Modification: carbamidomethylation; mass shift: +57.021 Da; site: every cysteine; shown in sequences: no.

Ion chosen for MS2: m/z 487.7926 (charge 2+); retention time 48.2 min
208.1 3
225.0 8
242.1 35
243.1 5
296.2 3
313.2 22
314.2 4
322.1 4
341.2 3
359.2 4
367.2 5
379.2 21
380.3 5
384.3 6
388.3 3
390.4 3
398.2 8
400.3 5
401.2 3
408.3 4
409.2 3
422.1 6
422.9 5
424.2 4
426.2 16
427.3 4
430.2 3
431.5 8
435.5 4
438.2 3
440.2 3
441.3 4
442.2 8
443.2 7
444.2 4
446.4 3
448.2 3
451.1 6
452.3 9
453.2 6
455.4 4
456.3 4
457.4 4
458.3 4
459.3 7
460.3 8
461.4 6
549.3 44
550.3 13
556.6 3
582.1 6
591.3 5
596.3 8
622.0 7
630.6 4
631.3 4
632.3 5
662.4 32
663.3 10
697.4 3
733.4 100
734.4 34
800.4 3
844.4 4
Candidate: LQAIAVGFR
Confidence: 99%
Mods: none
Formula: C45H75N13O11
Calculated monoisotopic mass: 973.5709 Da
Share of listed intensity explained: 67%
Source protein: U5 small nuclear ribonucleoprotein component (TCDM_06669, V5AW74)
Position in protein: 772-780
Measured neutral mass: 973.571 Da
Order taken from the database: A5-V6
Assignments: 733.4 y7, 549.3 y5, 242.1 b2, 734.4 y7 iso1, 662.4 y6, 313.2 b3, 379.2 y3, 426.2 b4, 550.3 y5 iso1, 663.3 y6 iso1, 398.2 a4, 596.3 b6, 460.3 y4-H2O, 431.5 y8++, 225.0 b2-NH3, 380.3 y3 iso1, 427.3 b4 iso1, 408.3 b4-H2O, 322.1 y2, 800.4 b8, 296.2 b3-NH3

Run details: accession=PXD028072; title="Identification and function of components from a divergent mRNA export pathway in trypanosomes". Sample organism: Trypanosoma cruzi Dm28c. Recorded for this sample: strain: Dm28c; treatment: pull-down bait TcSub2. The protein sample was treated with trypsin for digestion. The instrument was LTQ Orbitrap XL ETD. Expect fragment mass errors of up to 0.5 m/z.